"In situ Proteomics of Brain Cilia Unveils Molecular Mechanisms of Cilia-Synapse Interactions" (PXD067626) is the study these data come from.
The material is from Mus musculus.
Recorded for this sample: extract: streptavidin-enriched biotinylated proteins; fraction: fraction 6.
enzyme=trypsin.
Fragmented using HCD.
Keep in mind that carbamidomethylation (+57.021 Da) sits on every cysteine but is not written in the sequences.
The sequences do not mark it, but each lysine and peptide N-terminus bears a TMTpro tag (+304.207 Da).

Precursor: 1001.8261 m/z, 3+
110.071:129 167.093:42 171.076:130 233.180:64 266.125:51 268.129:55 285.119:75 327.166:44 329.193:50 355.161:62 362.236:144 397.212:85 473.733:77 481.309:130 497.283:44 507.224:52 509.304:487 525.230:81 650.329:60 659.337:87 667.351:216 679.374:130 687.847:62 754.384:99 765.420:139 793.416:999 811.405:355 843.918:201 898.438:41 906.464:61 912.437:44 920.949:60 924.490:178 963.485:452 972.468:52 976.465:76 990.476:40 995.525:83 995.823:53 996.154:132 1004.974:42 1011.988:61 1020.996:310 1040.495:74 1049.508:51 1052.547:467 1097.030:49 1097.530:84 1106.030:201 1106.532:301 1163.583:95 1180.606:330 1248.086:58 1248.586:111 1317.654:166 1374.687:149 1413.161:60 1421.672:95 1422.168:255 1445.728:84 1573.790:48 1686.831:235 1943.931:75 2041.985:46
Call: GFP[+15.9949]GNP[+15.9949]GPP[+15.9949]GSP[+15.9949]GAAGHQGAIGSP[+15.9949]GPAGPR
Probability correct: 70%
Lower-ranked matches: none close
Precursor neutral mass: 3002.456 Da
Peak labels: 793.416 (b5) | 509.304 (b2) | 1052.547 (y12) | 963.485 (b7) | 811.405 (y9) | 1180.606 (y13) | 1020.996 (y23++) | 1106.532 (y25++ M+1) | 667.351 (y7) | 843.918 (y19++) | 1106.030 (y25++) | 924.490 (y10) | 1374.687 (y15) | 362.236 (b1) | 765.420 (a5) | 996.154 (p-NH3+++) | 481.309 (a2) | 679.374 (b4) | 171.076 (internal P[+15.9949]G) | 110.071 (imm. H) | 1248.586 (y28++ M+1) | 754.384 (y8) | 1163.583 (y13-NH3) | 659.337 (y14++) | 1097.530 (b21++ M+1) | 1445.728 (y16) | 995.525 (y11) | 525.230 (internal P[+15.9949]GPP[+15.9949]GS) | 976.465 (b18++) | 1943.931 (y22) | 285.119 (internal P[+15.9949]GN) | 1040.495 (b20++) | 687.847 (y15++) | 355.161 (internal PP[+15.9949]GS) | 906.464 (b6) | 1011.988 (y23-H2O++) | 650.329 (y7-NH3) | 1248.086 (y28++) | 268.129 (internal P[+15.9949]GP) | 995.823 (p-H2O+++) | 972.468 (y22++) | 266.125 (internal HQ) | 1049.508 (y24++) | 329.193 (y3) | 1097.030 (b21++) | 1573.790 (y18) | 912.437 (b17++) | 497.283 (y5) | 1004.974 (b19++)